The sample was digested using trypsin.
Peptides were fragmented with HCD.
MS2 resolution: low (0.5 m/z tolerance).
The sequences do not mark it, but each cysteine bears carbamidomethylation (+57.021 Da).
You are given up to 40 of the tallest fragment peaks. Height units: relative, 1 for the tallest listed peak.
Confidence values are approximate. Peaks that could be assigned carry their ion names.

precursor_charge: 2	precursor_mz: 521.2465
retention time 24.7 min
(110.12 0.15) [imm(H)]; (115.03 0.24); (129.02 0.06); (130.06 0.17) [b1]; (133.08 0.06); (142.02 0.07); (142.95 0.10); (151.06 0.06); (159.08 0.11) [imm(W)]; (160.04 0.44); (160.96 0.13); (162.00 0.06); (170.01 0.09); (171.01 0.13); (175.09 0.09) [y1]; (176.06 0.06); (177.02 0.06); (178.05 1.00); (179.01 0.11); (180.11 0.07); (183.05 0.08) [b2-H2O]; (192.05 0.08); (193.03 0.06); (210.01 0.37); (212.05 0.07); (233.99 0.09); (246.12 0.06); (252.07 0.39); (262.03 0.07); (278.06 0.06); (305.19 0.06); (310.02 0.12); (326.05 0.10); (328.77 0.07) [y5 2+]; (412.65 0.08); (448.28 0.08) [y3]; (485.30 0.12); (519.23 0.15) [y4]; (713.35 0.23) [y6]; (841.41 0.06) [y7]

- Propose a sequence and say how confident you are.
  (ac)-SAQGHAWSR (99%)

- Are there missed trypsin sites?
  Missed cleavages: none.